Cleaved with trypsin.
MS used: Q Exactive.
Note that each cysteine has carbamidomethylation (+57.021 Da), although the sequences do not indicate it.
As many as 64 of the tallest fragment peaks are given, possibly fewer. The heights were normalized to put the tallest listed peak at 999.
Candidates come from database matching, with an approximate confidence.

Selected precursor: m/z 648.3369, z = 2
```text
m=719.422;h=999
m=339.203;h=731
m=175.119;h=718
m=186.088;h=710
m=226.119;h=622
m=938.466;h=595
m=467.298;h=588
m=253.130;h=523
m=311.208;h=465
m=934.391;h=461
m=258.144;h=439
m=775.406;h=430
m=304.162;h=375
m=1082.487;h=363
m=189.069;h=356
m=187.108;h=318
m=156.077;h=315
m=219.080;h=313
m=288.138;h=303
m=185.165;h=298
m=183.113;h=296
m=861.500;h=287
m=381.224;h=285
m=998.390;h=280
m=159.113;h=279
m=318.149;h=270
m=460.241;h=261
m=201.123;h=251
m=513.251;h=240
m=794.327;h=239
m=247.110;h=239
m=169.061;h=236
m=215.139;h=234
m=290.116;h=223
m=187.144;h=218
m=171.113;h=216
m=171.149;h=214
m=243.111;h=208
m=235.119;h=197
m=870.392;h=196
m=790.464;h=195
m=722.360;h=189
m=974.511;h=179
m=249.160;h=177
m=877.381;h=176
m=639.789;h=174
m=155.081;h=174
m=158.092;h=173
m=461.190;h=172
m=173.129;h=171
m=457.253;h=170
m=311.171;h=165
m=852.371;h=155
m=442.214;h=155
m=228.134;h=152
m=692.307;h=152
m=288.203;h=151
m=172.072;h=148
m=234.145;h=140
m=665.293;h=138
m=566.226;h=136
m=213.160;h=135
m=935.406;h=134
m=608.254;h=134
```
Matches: {"GMVM[+15.9949]AAPGAIKPH": "confident"}
Modifications: oxidation on M4; Chemical formula: C56H94N16O15S2; Theoretical neutral mass: 1294.6526 Da; Precursor error: +5.1 ppm; Intensity explained: 21%; Cleavages seen: 8 of 12; Cleavage: one end was not made by the enzyme; Order taken from the database: G1-M2, P7-I10
Marked peaks: 156.077 -> y1 | 253.130 -> y2 | 381.224 -> y3 | 719.422 -> y7 | 790.464 -> y8 | 861.500 -> y9 | 189.069 -> b2 | 288.138 -> b3 | 235.119 -> y2-H2O | 442.214 -> b5-CH4SO | 513.251 -> b6-CH4SO